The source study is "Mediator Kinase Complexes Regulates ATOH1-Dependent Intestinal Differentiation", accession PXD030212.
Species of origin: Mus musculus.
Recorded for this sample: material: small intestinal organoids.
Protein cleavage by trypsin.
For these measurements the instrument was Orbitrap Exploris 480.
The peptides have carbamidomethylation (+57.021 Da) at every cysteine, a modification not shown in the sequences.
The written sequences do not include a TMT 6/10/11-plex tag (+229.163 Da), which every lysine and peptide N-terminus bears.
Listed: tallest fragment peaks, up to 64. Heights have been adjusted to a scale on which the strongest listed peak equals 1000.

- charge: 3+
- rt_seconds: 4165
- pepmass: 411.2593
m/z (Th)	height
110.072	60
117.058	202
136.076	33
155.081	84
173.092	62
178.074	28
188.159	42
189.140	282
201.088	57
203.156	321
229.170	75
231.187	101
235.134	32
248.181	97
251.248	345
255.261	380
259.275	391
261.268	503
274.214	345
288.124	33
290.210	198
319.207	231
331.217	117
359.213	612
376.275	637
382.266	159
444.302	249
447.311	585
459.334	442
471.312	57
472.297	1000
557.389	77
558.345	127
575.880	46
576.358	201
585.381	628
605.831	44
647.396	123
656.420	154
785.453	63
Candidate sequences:
- EILAEAK, likely
- ELLAEAK, long shot
The sequence fits with Ile and with Leu.
Precursor neutral mass: 1230.756 Da
Identified fragments (first sequence): 376.275 y1; 447.311 y2; 576.358 y3; 647.396 y4; 359.213 b1; 472.297 b2; 585.381 b3; 656.420 b4; 785.453 b5; 558.345 y3-H2O; 331.217 a1; 444.302 a2; 557.389 a3; 173.092 internal-AE-CO; 201.088 internal-AE